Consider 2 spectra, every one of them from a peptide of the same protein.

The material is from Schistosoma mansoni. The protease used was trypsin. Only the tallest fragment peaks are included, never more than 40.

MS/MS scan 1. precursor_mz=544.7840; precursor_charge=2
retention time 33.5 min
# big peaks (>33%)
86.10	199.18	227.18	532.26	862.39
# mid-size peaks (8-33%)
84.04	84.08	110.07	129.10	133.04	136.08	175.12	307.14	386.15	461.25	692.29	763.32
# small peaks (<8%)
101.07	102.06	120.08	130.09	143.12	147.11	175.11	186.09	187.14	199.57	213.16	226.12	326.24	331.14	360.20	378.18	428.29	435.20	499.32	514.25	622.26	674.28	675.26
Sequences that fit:
1) LLVAC[+57.0215]PGAC[+57.0215]K	near certain
Fragment matches: 147.11 [y1], 307.14 [y2], 378.18 [y3], 435.20 [y4], 532.26 [y5], 692.29 [y6], 763.32 [y7], 862.39 [y8], 227.18 [b2], 326.24 [b3], 129.10 [y1-H2O], 130.09 [y1-NH3], 675.26 [y6-NH3], 199.18 [a2], 213.16 [int. LV], 226.12 [int. PGA], 331.14 [int. VAC[+57.0215]], 386.15 [int. AC[+57.0215]PG], 84.08 [imm. K-NH3], 86.10 [imm. L/I], 133.04 [imm. C(cam)]

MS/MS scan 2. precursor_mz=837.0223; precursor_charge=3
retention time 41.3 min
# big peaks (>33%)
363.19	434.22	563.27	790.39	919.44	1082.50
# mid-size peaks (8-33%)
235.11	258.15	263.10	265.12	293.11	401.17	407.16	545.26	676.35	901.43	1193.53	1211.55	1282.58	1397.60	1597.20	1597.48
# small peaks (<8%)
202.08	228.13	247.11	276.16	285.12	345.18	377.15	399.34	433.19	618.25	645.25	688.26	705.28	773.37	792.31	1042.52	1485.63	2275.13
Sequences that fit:
1) FDNSTASSNTSDAEYENLEASEK	near certain
Fragment matches: 276.16 [y2], 363.19 [y3], 434.22 [y4], 563.27 [y5], 676.35 [y6], 790.39 [y7], 919.44 [y8], 1082.50 [y9], 1211.55 [y10], 1282.58 [y11], 1397.60 [y12], 263.10 [b2], 377.15 [b3], 258.15 [y2-H2O], 345.18 [y3-H2O], 545.26 [y5-H2O], 773.37 [y7-NH3], 901.43 [y8-H2O], 1193.53 [y10-H2O], 618.25 [b6-H2O], 705.28 [b7-H2O], 792.31 [b8-H2O], 235.11 [a2], 202.08 [int. NS], 228.13 [int. NL], 265.12 [int. EY-CO], 293.11 [int. EY], 407.16 [int. YEN]

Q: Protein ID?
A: Serine/threonine-protein phosphatase 4 regulatory subunit 4-like (A0A5K4F325).

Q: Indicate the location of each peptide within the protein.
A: FDNSTASSNTSDAEYENLEASEK (16-38), LLVACPGACK (485-494).

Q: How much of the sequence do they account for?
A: 33 of 749 residues; coverage 4%.